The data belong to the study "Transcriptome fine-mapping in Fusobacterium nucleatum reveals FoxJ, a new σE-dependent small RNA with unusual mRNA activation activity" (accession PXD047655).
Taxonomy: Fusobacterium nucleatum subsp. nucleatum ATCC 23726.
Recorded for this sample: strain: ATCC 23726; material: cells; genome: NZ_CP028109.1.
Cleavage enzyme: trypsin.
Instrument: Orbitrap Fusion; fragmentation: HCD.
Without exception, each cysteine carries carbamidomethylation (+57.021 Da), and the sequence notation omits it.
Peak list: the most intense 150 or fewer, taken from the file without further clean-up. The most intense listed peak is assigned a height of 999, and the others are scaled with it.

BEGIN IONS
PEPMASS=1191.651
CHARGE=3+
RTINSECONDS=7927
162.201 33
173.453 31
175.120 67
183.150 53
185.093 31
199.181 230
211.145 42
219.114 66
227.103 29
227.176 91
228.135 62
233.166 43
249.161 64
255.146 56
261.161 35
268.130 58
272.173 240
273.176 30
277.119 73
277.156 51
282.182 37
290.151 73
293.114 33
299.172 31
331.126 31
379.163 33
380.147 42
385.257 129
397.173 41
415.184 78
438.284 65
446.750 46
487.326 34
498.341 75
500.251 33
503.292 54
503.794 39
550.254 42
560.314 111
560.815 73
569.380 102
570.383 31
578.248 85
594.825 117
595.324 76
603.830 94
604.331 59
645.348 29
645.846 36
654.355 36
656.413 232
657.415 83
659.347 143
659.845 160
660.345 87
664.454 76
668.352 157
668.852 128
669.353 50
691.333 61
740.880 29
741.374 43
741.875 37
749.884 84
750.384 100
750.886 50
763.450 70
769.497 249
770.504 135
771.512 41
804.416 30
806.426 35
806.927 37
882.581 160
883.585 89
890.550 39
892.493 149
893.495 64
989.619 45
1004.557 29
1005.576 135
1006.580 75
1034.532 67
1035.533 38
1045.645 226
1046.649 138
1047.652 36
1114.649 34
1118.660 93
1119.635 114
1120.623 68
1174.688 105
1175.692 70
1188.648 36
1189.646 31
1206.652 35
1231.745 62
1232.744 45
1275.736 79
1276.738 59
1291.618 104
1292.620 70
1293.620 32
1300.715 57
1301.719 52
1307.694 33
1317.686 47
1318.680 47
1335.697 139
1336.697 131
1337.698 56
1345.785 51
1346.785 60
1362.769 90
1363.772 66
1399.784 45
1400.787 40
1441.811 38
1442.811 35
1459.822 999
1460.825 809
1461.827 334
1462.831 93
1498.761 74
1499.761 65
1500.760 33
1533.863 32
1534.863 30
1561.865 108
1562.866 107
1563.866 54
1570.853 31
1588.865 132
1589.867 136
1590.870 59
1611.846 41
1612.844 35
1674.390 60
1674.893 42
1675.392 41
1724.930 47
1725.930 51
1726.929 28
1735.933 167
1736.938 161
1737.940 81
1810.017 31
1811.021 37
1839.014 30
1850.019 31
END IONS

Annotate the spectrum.
175.120 (y1 +R) | 272.173 (y2 +P) | 385.257 (y3 +L) | 498.341 (y4 +L) | 569.380 (y5 +A) | 656.413 (y6 +S) | 769.497 (y7 +L) | 882.581 (y8 +I) | 1045.645 (y9 +Y) | 1174.688 (y10 +E) | 1275.736 (y11 +T) | 1362.769 (y12 +S) | 1459.822 (y13 +P) | 1588.865 (y14 +E) | 1735.933 (y15 +F) | 227.176 (b2 +II) | 664.454 (b6) | 890.550 (b8 +PE) | 989.619 (b9 +V) | 1118.660 (b10 +E) | 1231.745 (b11 +L) | 1345.785 (b12 +N) | 1561.865 (b14 +SE) | 1724.930 (b15 +Y) | 255.146 (y2-NH3) | 1441.811 (y13-H2O) | 1570.853 (y14-H2O) | 199.181 (a2) | 1533.863 (a14) | 183.150 (int(IP-CO)) | 185.093 (int(PS)) | 211.145 (int(IP)) | 227.103 (int(PE)) | 228.135 (int(LN)) | 233.166 (int(IF-CO)) | 249.161 (int(YI-CO)) | 261.161 (int(IF)) | 277.119 (int(FE)) | 277.156 (int(YI)) | 282.182 (int(PIA)) | 293.114 (int(EY)) | 331.126 (int(NSE)) | 380.147 (int(SEY)) | 415.184 (int(EPST)) | 438.284 (int(PIAR)) | 578.248 (int(PSTEY)) | 691.333 (int(PSTEYI)) | 273.176 (y2 isotope) | 570.383 (y5 isotope) | 657.415 (y6 isotope) | 770.504 (y7 isotope) | 771.512 (y7 2nd isotope) | 883.585 (y8 isotope) | 1046.649 (y9 isotope) | 1047.652 (y9 2nd isotope) | 1175.692 (y10 isotope) | 1232.744 (b11 isotope) | 1276.738 (y11 isotope) | 1346.785 (b12 isotope) | 1363.772 (y12 isotope) | 1442.811 (y13-H2O isotope) | 1460.825 (y13 isotope) | 1461.827 (y13 2nd isotope) | 1462.831 (y13 3rd isotope) | 1534.863 (a14 isotope) | 1562.866 (b14 isotope) | 1563.866 (b14 2nd isotope) | 1589.867 (y14 isotope) | 1590.870 (y14 2nd isotope) | 1725.930 (b15 isotope) | 1726.929 (b15 2nd isotope) | 1736.938 (y15 isotope) | 1737.940 (y15 2nd isotope)

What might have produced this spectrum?
IIPIARPEVELNSEYIFEPSTEYILSALLPR - 0.99